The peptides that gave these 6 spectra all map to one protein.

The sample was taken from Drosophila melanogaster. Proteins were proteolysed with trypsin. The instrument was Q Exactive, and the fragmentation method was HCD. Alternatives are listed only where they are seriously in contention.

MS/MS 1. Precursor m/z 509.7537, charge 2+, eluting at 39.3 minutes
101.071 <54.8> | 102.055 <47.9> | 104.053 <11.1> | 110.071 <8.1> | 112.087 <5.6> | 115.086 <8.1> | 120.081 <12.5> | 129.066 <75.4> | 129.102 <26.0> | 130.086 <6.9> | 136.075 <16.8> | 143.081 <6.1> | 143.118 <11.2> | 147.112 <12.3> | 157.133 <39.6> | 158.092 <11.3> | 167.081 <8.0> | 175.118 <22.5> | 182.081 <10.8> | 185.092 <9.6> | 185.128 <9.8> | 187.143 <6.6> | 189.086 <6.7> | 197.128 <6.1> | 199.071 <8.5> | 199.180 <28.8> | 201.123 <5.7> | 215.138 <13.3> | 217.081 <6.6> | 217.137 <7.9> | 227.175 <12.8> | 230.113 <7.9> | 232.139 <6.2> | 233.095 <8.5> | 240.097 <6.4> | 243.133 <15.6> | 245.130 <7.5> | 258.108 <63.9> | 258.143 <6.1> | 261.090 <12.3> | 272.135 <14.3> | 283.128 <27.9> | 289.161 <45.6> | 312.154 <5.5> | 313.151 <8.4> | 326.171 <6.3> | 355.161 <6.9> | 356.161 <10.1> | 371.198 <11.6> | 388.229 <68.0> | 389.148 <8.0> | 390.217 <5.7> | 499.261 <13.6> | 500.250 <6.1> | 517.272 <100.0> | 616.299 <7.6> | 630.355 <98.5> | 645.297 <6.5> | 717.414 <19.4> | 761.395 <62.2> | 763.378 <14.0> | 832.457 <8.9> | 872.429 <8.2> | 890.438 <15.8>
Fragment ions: 175.118 (y1+ +R), 232.139 (y2+ +G), 289.161 (y3+ +G), 388.229 (y4+ +V), 517.272 (y5+ +E), 630.355 (y6+ +L), 761.395 (y7+ +M), 890.438 (y8+ +E), 129.066 (b2+ +GA), 258.108 (b3+ +E), 389.148 (b4+ +M), 158.092 (y1-NH3+), 272.135 (y3-NH3+), 499.261 (y5-H2O+), 500.250 (y5-NH3+), 872.429 (y8-H2O+), 240.097 (b3-H2O+), 101.071 (a2+), 230.113 (a3+), 215.138 (LE-CO internal), 217.137 (ML-CO internal), 233.095 (EM-CO internal), 243.133 (LE internal), 245.130 (ML internal), 261.090 (EM internal), 102.055 (imm E), 104.053 (imm M), 112.087 (imm R-NH3)
Best match: GAEMLEVGGR (0.99)

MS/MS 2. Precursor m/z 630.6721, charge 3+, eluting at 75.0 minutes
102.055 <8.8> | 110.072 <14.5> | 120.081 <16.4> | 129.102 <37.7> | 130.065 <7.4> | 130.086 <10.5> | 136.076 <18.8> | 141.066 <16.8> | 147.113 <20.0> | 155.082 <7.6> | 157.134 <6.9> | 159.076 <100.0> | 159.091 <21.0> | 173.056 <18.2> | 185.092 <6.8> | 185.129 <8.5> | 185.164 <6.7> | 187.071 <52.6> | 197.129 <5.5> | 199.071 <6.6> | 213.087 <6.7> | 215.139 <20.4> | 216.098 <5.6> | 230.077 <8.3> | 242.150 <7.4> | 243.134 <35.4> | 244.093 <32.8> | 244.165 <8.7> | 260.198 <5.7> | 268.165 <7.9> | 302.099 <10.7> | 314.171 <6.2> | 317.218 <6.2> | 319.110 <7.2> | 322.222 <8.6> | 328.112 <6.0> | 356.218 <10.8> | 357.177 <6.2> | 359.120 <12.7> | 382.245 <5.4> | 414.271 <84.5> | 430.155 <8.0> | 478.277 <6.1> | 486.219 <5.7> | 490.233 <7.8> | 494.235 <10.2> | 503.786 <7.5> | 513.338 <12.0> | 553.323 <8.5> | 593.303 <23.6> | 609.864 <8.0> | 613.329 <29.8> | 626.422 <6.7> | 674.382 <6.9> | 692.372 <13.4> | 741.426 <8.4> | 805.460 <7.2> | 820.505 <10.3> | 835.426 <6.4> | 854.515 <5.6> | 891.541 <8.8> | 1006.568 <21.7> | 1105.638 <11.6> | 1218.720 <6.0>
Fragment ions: 147.113 (y1+ +K), 260.198 (y2+ +L), 317.218 (y3+ +G), 414.271 (y4+ +P), 513.338 (y5+ +V), 626.422 (y6+ +L), 382.245 (y7++ +H), 820.505 (y8+ +G), 891.541 (y9+ +A), 1006.568 (y10+ +D), 503.786 (y10++), 1105.638 (y11+ +V), 553.323 (y11++), 1218.720 (y12+ +L), 609.864 (y12++), 674.382 (y13++ +E), 187.071 (b2+ +DA), 302.099 (b3+ +D), 359.120 (b4+ +G), 430.155 (b5+ +A), 129.102 (y1-H2O+), 130.086 (y1-NH3+), 159.076 (a2+), 155.082 (PG internal), 157.134 (AL-CO internal), 173.056 (DG internal), 185.129 (AL internal), 197.129 (VP internal), 215.139 (LE-CO internal), 242.150 (GAL internal), 243.134 (LE internal), 244.093 (ADG internal), 268.165 (PGL internal), 314.171 (ALE internal), 356.218 (LEL internal), 357.177 (DGAL internal), 102.055 (imm E), 110.072 (imm H)
Best match: DADGALELVDAGHLVPGLK (0.99)

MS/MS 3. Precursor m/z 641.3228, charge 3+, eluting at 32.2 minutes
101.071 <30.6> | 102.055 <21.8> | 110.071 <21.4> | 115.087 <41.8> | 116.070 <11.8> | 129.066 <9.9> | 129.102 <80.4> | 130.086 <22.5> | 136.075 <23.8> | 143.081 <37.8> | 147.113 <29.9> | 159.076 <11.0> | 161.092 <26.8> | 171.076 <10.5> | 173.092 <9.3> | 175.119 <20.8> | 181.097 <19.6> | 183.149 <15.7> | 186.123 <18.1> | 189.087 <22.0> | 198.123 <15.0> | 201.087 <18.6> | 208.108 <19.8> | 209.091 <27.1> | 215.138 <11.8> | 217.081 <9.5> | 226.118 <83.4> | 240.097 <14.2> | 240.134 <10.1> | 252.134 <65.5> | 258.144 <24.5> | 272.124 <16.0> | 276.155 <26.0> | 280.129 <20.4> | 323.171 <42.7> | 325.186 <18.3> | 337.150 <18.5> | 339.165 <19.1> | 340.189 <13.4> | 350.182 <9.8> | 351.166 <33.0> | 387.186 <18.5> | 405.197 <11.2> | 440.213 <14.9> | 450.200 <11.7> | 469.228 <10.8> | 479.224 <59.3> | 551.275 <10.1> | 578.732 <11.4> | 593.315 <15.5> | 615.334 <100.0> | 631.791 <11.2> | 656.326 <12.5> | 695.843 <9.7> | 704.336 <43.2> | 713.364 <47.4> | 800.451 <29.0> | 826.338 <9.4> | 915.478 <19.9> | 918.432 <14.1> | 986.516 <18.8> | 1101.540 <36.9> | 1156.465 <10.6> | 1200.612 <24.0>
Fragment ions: 147.113 (y1+ +K), 276.155 (y2+ +E), 405.197 (y3+ +E), 615.334 (y5+ +PI), 800.451 (y7+ +GK), 915.478 (y8+ +D), 986.516 (y9+ +A), 1101.540 (y10+ +D), 551.275 (y10++), 1200.612 (y11+ +V), 713.364 (y13++ +PQ), 226.118 (b2+ +QP), 129.102 (y1-H2O+), 130.086 (y1-NH3+), 258.144 (y2-H2O+), 387.186 (y3-H2O+), 656.326 (y12-NH3++), 208.108 (b2-H2O+), 209.091 (b2-NH3+), 280.129 (b3-NH3+), 350.182 (b4-H2O+), 351.166 (b4-NH3+), 479.224 (b5-H2O+), 704.336 (b7-H2O+), 918.432 (b9-H2O+), 101.071 (a1+), 198.123 (a2+), 115.087 (AA-CO internal), 143.081 (AA internal), 173.092 (AE-CO internal), 186.123 (GK internal), 201.087 (AE internal), 240.134 (PAA internal), 272.124 (AAE internal), 325.186 (PQV internal), 340.189 (PIE internal), 440.213 (PQVD internal), 469.228 (PIEE internal), 102.055 (imm E)
Best match: QPAAEPQVDADGKPIEEK (0.99)

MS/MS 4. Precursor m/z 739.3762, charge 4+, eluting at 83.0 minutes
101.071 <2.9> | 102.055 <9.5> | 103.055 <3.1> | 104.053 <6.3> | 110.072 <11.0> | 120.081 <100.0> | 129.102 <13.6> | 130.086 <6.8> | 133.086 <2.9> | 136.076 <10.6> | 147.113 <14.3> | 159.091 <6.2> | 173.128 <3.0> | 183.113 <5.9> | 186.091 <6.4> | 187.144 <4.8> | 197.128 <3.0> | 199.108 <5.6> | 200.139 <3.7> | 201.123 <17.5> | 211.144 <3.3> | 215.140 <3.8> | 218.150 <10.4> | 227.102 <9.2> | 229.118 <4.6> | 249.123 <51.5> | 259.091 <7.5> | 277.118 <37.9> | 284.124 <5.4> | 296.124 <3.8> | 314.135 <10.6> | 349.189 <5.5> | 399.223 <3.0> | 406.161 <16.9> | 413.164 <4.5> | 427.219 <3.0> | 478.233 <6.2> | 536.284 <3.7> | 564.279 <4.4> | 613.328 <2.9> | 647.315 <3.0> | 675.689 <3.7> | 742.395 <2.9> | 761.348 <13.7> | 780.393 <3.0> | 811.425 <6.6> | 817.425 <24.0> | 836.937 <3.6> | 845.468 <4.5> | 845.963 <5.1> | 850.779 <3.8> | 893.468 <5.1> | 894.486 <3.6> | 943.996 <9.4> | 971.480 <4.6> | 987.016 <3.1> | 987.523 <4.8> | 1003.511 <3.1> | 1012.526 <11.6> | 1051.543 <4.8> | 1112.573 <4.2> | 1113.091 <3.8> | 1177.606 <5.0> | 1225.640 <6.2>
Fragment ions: 147.113 (y1+ +K), 218.150 (y2+ +A), 349.189 (y3+ +M), 478.233 (y4+ +E), 761.348 (y7+ +PAD), 971.480 (y9+ +PL), 780.393 (y14++), 836.937 (y15++ +I), 893.468 (y16++ +I), 943.996 (y17++ +T), 1012.526 (y18++ +H), 1112.573 (y20++ +SL), 1225.640 (y22++ +PE), 817.425 (y22+++), 277.118 (b2+ +FE), 406.161 (b3+ +E), 129.102 (y1-H2O+), 130.086 (y1-NH3+), 200.139 (y2-H2O+), 201.123 (y2-NH3+), 1003.511 (y18-H2O++), 249.123 (a2+), 187.144 (TI-CO internal), 197.128 (VP internal), 199.108 (PE-CO internal), 211.144 (PL internal), 215.140 (TI internal), 227.102 (PE internal), 229.118 (EV internal), 259.091 (EE internal), 284.124 (PAD internal), 296.124 (PES-H2O internal), 314.135 (PES internal), 413.164 (PADE internal), 427.219 (PESL internal), 564.279 (PESLH internal), 102.055 (imm E), 104.053 (imm M), 110.072 (imm H), 120.081 (imm F)
Best match: FEEVPESLHTIIRPGMFPLPADEMAK (0.99)

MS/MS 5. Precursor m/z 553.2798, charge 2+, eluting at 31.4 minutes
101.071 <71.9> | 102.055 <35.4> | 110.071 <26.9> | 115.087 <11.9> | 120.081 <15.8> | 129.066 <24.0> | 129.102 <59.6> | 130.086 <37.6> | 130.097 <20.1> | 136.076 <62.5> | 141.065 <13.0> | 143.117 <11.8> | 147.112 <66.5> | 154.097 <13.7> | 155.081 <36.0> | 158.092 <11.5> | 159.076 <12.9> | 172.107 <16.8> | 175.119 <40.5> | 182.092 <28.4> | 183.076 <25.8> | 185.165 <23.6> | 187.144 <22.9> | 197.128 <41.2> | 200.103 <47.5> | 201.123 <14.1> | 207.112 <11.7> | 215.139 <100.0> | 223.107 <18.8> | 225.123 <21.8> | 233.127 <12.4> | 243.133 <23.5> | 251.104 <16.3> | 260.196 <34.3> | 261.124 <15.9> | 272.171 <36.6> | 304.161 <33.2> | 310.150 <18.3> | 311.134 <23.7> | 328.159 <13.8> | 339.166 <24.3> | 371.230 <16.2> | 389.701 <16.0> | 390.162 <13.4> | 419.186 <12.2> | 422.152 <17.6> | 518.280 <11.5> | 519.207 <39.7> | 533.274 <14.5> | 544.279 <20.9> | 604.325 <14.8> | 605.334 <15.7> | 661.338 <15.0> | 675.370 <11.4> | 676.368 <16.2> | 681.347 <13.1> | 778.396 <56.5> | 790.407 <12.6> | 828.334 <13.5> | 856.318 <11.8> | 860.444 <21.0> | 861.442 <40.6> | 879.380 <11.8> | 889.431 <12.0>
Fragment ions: 147.112 (y1+ +K), 260.196 (y2+ +I), 518.280 (y4+ +EE), 681.347 (y5+ +Y), 778.396 (y6+ +P), 389.701 (y6++), 200.103 (b2+ +QA), 328.159 (b3+ +Q), 129.102 (y1-H2O+), 130.086 (y1-NH3+), 371.230 (y3-H2O+), 889.431 (y7-NH3+), 182.092 (b2-H2O+), 183.076 (b2-NH3+), 310.150 (b3-H2O+), 311.134 (b3-NH3+), 101.071 (a1+), 172.107 (a2+), 544.279 (precursor-H2O++), 422.152 (YEE internal), 519.207 (PYEE internal), 102.055 (imm E), 136.076 (imm Y)
Best match: QAQPYEEIK (0.99)

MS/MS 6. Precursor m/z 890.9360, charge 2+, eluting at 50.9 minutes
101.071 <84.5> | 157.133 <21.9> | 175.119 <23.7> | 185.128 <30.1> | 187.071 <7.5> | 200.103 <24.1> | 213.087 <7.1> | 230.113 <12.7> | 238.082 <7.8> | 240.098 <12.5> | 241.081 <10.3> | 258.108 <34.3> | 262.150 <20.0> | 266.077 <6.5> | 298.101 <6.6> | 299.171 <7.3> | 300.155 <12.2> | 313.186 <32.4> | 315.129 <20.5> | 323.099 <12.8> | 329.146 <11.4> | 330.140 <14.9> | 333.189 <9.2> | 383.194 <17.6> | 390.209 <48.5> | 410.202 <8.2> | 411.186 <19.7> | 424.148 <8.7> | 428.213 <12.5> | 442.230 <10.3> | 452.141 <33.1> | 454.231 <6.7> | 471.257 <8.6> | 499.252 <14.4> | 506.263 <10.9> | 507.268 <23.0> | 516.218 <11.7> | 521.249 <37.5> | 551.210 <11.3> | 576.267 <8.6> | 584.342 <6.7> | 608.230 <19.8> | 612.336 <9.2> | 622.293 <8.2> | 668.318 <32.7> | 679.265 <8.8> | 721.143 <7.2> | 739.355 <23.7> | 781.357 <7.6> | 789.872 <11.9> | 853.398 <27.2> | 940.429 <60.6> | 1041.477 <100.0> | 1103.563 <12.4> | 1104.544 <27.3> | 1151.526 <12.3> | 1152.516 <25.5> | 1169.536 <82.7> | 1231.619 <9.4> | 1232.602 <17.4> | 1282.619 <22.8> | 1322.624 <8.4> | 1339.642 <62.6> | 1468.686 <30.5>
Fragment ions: 175.119 (y1+ +R), 262.150 (y2+ +S), 333.189 (y3+ +A), 390.209 (y4+ +G), 521.249 (y5+ +M), 668.318 (y6+ +F), 739.355 (y7+ +A), 853.398 (y8+ +N), 940.429 (y9+ +S), 1041.477 (y10+ +T), 1169.536 (y11+ +Q), 1282.619 (y12+ +L), 1339.642 (y13+ +G), 1468.686 (y14+ +E), 185.128 (b2+ +LA), 313.186 (b3+ +Q), 442.230 (b4+ +E), 499.252 (b5+ +G), 612.336 (b6+ +L), 1151.526 (y11-H2O+), 1152.516 (y11-NH3+), 576.267 (y11-H2O++), 1322.624 (y13-NH3+), 789.872 (y15-H2O++), 157.133 (a2+), 471.257 (a5+), 584.342 (a6+), 187.071 (EG internal), 200.103 (AQ internal), 230.113 (QT internal), 240.098 (QE-H2O internal), 258.108 (QE internal), 299.171 (GLQ internal), 300.155 (EGL internal), 315.129 (QEG internal), 329.146 (AQE internal), 428.213 (QEGL internal), 101.071 (imm Q)
Best match: LAQEGLQTSNAFMGASR (0.99)

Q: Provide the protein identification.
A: tRNA (cytosine(34)-C(5))-methyltransferase (Nsun2, Q9W4M9).

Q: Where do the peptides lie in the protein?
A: QAQPYEEIK (28-36), GAEMLEVGGR (308-317), DADGALELVDAGHLVPGLK (340-358), FEEVPESLHTIIRPGMFPLPADEMAK (380-405), QPAAEPQVDADGKPIEEK (454-471), LAQEGLQTSNAFMGASR (574-590).

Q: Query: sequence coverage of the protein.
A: Covered: 99 of 746 residues = 13%.